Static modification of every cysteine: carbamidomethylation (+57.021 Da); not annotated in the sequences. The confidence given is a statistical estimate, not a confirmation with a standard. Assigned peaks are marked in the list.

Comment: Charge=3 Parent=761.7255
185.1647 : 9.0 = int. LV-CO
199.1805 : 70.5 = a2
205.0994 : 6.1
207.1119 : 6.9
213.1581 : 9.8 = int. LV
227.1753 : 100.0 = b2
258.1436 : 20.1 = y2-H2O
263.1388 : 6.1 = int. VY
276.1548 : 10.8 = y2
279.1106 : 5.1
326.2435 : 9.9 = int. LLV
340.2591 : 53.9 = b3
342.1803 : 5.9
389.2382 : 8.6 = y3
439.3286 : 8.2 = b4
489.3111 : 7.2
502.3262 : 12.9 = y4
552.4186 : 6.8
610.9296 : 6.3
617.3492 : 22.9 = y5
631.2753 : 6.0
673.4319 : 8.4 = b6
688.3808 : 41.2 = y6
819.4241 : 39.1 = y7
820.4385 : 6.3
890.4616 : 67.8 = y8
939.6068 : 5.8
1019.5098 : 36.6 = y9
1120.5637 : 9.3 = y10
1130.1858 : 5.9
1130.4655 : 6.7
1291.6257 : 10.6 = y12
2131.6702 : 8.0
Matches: {"ILLVYATMSGNTEAMADLIEK": "near certain"}
Modified residues: none
Molecular formula: C100H167N23O33S2
Monoisotopic mass: 2282.1538 Da
Bonds covered: 14 of 20
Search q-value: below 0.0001
Precursor neutral mass: 2282.155 Da
Residues whose order the peaks leave open: Y5-A6, T7-S9, G10-N11, E20-K21

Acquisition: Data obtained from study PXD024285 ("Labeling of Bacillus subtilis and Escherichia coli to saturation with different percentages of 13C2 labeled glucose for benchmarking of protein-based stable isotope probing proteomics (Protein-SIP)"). Species in the dataset: Escherichia coli and Bacillus subtilis subsp. subtilis 6051-HGW. The protease used was trypsin. Fragment spectra were generated by HCD and measured on Q Exactive Plus.